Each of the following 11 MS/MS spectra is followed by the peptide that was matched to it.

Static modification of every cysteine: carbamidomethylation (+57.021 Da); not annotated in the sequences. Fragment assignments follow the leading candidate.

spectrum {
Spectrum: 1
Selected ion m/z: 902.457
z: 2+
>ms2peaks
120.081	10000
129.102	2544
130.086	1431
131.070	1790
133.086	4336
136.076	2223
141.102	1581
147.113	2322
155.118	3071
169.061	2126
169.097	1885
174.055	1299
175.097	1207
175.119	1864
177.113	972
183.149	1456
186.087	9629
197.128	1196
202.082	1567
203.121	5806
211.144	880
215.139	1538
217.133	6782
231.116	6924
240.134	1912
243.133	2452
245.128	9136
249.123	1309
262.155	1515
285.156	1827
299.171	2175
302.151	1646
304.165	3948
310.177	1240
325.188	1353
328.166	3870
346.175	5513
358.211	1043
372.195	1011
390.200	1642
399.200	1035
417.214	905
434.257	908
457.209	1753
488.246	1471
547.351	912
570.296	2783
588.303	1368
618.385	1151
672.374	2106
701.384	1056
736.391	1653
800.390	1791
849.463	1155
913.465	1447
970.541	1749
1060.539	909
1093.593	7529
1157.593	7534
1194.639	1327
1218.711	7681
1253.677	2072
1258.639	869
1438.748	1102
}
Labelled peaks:
147.113	y1+
310.177	y2+
457.209	y3+
570.296	y4+
800.390	y6+
913.465	y7+
1060.539	y8+
1157.593	y9+
1258.639	y10+
231.116	b2+
302.151	b3+
399.200	b4+
129.102	y1-H2O+
130.086	y1-NH3+
736.391	y6-CH4SO+
1093.593	y9-CH4SO+
1194.639	y10-CH4SO+
203.121	a2+
328.166	int. PFT-H2O
346.175	int. PFT
358.211	int. PFL
417.214	int. APFT
588.303	int. PFLTE
701.384	int. PFLTEL
120.081	imm F
136.076	imm Y
Best candidate: VMAPFTPFLTELM[+15.9949]YK
Assignment confidence: firm, 99%

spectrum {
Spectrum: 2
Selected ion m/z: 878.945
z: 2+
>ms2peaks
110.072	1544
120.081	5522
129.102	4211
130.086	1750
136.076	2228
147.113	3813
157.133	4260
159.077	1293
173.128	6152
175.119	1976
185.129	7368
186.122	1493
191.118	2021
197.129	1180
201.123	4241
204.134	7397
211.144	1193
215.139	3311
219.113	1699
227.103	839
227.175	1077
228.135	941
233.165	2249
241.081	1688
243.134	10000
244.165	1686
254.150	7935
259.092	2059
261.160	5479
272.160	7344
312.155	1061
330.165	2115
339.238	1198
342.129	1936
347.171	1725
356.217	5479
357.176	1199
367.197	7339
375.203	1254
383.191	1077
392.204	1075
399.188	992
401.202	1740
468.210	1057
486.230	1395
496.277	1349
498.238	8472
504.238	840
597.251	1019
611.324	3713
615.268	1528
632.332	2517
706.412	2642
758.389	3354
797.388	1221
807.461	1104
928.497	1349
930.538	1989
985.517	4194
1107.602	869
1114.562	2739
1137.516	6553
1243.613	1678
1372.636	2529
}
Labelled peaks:
147.113	y1+
204.134	y2+
367.197	y3+
498.238	y4+
611.324	y5+
758.389	y6+
928.497	y8+
985.517	y9+
1114.562	y10+
1243.613	y11+
1372.636	y12+
185.129	b2+
272.160	b3+
129.102	y1-H2O+
130.086	y1-NH3+
186.122	y2-H2O+
254.150	b3-H2O+
496.277	b5-H2O+
157.133	a2+
244.165	a3+
159.077	int. AS
173.128	int. SL-CO
201.123	int. SL
215.139	int. LE-CO
228.135	int. GGL
233.165	int. LF-CO
241.081	int. EE-H2O
243.134	int. LE
259.092	int. EE
261.160	int. LF
312.155	int. SLE-H2O
330.165	int. SLE
357.176	int. EGGL
375.203	int. GGLF
401.202	int. ASLE
120.081	imm F
136.076	imm Y
Best candidate: IASLEEEGGLFIMYGK
Assignment confidence: firm, 99%

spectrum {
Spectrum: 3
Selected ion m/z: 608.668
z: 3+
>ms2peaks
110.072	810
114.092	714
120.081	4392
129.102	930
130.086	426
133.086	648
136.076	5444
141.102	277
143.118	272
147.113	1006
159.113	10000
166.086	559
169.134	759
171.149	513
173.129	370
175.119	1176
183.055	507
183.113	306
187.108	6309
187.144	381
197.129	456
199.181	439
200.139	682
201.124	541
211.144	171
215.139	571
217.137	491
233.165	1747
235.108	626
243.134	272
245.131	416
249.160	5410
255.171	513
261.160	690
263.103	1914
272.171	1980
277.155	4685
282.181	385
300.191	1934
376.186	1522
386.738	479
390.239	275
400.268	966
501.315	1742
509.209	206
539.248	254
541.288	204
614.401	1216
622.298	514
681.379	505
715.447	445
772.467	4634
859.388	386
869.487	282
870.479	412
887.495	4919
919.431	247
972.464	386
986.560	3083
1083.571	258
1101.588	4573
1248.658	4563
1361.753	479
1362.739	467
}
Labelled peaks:
175.119	y1+
272.171	y2+
400.268	y3+
501.315	y4+
614.401	y5+
715.447	y6+
772.467	y7+
386.738	y7++
887.495	y8+
986.560	y9+
1101.588	y10+
1248.658	y11+
1361.753	y12+
681.379	y12++
187.108	b2+
300.191	b3+
869.487	y8-H2O+
1083.571	y10-H2O+
282.181	b3-H2O+
159.113	a2+
187.144	int. TL-CO
197.129	int. TL-H2O
215.139	int. TL
233.165	int. LF-CO
235.108	int. FD-CO
249.160	int. LY-CO
261.160	int. LF
263.103	int. FD
277.155	int. LY
376.186	int. LFD
390.239	int. LYL
539.248	int. YLFD
120.081	imm F
136.076	imm Y
Best candidate: SVLYLFDVDGTLTKPR
Assignment confidence: firm, 99%

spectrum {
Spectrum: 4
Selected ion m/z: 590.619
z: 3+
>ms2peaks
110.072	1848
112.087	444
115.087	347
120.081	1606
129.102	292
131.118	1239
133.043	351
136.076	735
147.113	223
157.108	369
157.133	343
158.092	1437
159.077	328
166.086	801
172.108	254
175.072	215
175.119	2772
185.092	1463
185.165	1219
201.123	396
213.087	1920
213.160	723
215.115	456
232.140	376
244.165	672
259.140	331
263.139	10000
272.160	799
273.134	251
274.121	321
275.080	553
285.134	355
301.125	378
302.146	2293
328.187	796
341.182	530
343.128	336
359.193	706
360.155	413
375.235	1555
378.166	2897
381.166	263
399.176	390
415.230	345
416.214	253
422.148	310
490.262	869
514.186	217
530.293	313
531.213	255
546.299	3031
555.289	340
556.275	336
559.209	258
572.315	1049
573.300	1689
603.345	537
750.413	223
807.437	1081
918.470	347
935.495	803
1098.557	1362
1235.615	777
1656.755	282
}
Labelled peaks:
175.119	y1+
375.235	y3+
490.262	y4+
603.345	y5+
750.413	y6+
807.437	y7+
935.495	y8+
1098.557	y9+
1235.615	y10+
1656.755	y13+
274.121	b2+
157.108	y1-H2O+
158.092	y1-NH3+
918.470	y8-NH3+
399.176	int. NFH
422.148	int. CNF
559.209	int. CNFH
110.072	imm H
112.087	imm R-NH3
120.081	imm F
133.043	imm C(cam)
136.076	imm Y
Best candidate: LCNFHYQGFIDSIR
Assignment confidence: firm, 99%

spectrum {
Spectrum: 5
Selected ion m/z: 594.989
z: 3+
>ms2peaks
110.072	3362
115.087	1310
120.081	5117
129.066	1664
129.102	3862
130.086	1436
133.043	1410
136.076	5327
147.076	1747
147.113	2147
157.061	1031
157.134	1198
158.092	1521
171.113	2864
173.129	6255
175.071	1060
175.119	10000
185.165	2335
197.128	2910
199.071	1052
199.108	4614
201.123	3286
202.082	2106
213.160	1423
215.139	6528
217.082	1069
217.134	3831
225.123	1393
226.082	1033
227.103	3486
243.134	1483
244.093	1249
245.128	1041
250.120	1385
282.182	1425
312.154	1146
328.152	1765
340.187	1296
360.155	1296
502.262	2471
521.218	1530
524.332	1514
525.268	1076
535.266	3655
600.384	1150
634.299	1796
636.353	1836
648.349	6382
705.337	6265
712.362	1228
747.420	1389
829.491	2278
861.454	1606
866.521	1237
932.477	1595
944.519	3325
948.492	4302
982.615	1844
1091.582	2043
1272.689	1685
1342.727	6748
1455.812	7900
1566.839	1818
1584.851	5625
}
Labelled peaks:
175.119	y1+
982.615	y8+
636.353	y10++
1342.727	y11+
1455.812	y12+
1584.851	y13+
199.108	b2+
328.152	b3+
158.092	y1-NH3+
524.332	y4-NH3+
866.521	y7-NH3+
1566.839	y13-H2O+
171.113	a2+
340.187	int. PEL
133.043	imm C(cam)
Best candidate: TPELACEVTLQPLRR
Assignment confidence: good, 90%

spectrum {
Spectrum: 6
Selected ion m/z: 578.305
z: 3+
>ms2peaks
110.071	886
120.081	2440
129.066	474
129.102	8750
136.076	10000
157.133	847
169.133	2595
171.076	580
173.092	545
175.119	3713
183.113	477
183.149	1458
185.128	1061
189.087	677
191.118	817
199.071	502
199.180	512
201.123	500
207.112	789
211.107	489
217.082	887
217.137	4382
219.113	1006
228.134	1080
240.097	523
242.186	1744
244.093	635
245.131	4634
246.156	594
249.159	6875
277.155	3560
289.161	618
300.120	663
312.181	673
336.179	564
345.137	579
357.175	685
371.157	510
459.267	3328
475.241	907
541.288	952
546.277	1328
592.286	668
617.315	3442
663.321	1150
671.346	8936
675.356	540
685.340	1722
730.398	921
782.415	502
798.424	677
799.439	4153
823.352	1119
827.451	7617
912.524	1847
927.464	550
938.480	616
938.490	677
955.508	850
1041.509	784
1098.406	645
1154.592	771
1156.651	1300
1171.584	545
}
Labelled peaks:
175.119	y1+
312.181	y2+
475.241	y3+
546.277	y4+
617.315	y5+
730.398	y6+
827.451	y7+
955.508	y8+
1171.584	y10+
277.155	b2+
938.480	y8-NH3+
249.159	a2+
345.137	int. SEQ
110.071	imm H
136.076	imm Y
Best candidate: YLIATSEQPIAAYHR
Assignment confidence: firm, 99%

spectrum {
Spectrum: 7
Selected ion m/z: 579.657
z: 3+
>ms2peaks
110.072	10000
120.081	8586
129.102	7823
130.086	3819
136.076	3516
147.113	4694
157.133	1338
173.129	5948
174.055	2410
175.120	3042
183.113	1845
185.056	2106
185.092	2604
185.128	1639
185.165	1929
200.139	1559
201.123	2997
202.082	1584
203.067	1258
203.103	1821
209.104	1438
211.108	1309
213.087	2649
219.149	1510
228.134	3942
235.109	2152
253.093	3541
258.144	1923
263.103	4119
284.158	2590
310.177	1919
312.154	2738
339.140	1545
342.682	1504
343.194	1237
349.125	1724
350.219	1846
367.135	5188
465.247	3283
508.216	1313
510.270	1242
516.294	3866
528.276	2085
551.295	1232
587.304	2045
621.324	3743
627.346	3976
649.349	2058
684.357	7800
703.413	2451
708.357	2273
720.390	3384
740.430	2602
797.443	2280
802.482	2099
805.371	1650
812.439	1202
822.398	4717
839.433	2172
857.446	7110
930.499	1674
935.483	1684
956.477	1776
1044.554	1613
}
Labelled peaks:
147.113	y1+
310.177	y2+
621.324	y5+
708.357	y6+
822.398	y7+
935.483	y8+
703.413	b6+
802.482	b7+
129.102	y1-H2O+
130.086	y1-NH3+
805.371	y7-NH3+
312.154	int. PDV
120.081	imm F
136.076	imm Y
Best candidate: SKNILFVINSPDVYK
Assignment confidence: firm, 98%

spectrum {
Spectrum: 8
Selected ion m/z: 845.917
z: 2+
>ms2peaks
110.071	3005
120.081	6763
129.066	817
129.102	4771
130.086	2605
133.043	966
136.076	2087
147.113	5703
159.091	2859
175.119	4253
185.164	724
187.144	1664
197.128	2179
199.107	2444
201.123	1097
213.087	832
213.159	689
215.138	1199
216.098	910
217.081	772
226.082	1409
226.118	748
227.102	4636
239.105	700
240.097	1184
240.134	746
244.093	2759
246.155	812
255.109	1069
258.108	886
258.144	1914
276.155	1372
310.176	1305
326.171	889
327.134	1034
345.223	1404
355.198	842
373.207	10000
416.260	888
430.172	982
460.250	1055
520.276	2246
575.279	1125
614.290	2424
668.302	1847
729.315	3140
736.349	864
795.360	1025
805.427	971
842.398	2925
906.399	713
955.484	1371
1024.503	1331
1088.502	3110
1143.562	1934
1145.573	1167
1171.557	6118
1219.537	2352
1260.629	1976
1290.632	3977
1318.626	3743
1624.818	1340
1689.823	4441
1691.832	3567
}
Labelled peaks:
147.113	y1+
276.155	y2+
373.207	y3+
520.276	y4+
736.349	y6+
614.290	b5+
729.315	b6+
842.398	b7+
955.484	b8+
1171.557	b10+
1318.626	b11+
129.102	y1-H2O+
130.086	y1-NH3+
258.144	y2-H2O+
355.198	y3-H2O+
255.109	b2-NH3+
1024.503	b9-H2O+
1143.562	a10+
1290.632	a11+
120.081	imm F
Best candidate: DRINDDLISEFPEK
Assignment confidence: firm, 99%

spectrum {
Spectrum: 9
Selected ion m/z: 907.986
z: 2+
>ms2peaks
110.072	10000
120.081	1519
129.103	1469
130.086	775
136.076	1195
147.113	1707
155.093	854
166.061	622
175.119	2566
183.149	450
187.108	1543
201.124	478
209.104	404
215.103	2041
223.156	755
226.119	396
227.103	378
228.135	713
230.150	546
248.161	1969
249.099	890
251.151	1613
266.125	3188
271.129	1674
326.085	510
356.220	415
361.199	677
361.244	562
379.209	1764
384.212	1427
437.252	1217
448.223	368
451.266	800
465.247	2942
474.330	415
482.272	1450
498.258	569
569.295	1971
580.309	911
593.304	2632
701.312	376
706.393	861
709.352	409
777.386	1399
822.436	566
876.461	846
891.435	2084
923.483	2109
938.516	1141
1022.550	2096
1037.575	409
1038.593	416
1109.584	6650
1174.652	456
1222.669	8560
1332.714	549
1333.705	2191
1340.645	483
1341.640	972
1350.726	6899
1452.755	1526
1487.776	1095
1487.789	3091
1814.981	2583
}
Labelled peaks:
175.119	y1+
451.266	y3+
580.309	y4+
709.352	y5+
822.436	y6+
923.483	y7+
1022.550	y8+
1109.584	y9+
1222.669	y10+
1350.726	y11+
1487.789	y12+
215.103	b2+
465.247	b4+
593.304	b5+
706.393	b6+
1332.714	y11-H2O+
1333.705	y11-NH3+
187.108	a2+
437.252	a4+
201.124	int. LS
223.156	int. IH-CO
251.151	int. IH
266.125	int. HQ
379.209	int. IHQ
110.072	imm H
136.076	imm Y
Best candidate: DVIHQLSVTLEELYR
Assignment confidence: firm, 99%

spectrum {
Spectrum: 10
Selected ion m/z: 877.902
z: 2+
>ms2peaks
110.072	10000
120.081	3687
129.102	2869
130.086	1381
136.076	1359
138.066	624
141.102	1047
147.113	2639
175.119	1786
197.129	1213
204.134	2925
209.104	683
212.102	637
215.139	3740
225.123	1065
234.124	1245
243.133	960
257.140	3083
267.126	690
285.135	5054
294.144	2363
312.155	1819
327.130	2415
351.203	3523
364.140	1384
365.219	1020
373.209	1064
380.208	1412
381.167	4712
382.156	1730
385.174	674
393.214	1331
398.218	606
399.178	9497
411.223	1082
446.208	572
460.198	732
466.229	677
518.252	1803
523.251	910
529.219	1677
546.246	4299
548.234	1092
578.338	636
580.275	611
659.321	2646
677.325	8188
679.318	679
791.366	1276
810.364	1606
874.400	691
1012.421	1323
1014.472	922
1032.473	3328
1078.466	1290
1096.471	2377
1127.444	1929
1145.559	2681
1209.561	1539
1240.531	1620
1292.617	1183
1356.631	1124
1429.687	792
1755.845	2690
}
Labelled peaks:
147.113	y1+
204.134	y2+
351.203	y3+
466.229	y4+
523.251	y5+
580.275	y6+
677.325	y7+
791.366	y8+
1096.471	y11+
1209.561	y12+
1356.631	y13+
399.178	b3+
546.246	b4+
129.102	y1-H2O+
130.086	y1-NH3+
874.400	y9-CH4SO+
1032.473	y11-CH4SO+
1145.559	y12-CH4SO+
1429.687	y14-CH4SO+
381.167	b3-H2O+
529.219	b4-NH3+
234.124	a2+
518.252	a4+
212.102	int. NP
257.140	int. FH-CO
285.135	int. FH
327.130	int. PGGD
398.218	int. HFI
110.072	imm H
120.081	imm F
Best candidate: NFHFIGTM[+15.9949]NPGGDFGK
Assignment confidence: firm, 99%

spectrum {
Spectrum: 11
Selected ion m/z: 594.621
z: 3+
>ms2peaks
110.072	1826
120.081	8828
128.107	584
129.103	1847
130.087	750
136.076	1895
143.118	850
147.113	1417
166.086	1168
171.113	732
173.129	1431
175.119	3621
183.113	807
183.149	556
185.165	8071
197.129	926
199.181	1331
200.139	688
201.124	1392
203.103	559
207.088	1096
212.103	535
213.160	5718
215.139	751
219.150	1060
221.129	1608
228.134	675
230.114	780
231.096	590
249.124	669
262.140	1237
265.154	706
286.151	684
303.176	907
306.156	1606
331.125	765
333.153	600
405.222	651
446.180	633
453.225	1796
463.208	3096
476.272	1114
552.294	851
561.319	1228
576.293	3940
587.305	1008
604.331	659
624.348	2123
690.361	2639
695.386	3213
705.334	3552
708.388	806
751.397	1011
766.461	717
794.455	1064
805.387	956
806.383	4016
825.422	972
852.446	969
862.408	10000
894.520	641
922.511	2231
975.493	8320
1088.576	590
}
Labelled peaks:
175.119	y1+
303.176	y2+
463.208	y3+
576.293	y4+
705.334	y5+
806.383	y6+
201.124	b2+
286.151	y2-NH3+
446.180	y3-NH3+
183.113	b2-H2O+
173.129	a2+
331.125	int. SGAD
333.153	int. QGF
120.081	imm F
Best candidate: VTQGFSGADLTEICQR
Assignment confidence: good, 90%

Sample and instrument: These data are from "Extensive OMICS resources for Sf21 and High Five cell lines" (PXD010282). Species in the dataset: Spodoptera frugiperda and Trichoplusia ni. Proteogenomic resource study building genome assemblies and gene predictions for the insect cell lines Sf21 (Spodoptera frugiperda) and High Five (Trichoplusia ni). Deep proteomes of each cell line were acquired to validate predicted genes; there is no experimental treatment. Protease for the digest: trypsin. Multiply charged fragments may be listed at their singly charged m/z, since the data were charge-deconvoluted.